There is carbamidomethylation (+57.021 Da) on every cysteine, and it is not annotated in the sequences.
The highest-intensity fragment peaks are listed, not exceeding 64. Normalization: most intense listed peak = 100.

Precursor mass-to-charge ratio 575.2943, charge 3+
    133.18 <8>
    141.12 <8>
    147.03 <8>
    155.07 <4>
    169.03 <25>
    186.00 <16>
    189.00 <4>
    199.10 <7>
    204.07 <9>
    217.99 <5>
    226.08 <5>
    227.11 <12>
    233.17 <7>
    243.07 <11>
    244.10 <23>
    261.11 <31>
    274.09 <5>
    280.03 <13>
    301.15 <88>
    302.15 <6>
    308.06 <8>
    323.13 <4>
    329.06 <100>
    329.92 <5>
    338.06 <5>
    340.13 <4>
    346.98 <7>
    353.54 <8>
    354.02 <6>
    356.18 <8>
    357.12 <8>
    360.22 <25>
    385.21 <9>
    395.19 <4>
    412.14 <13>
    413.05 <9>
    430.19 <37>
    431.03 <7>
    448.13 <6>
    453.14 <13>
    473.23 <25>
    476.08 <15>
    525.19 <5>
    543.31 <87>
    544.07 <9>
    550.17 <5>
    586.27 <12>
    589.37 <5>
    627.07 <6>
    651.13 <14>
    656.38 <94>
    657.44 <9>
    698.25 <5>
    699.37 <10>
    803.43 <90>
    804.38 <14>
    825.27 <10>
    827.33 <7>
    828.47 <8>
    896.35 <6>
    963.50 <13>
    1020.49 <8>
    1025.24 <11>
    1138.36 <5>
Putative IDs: unknown
Measured neutral mass: 1722.861 Da

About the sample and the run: Digestion enzyme: trypsin. The data were collected using HCD fragmentation. Fragment m/z values are accurate only to about 0.5.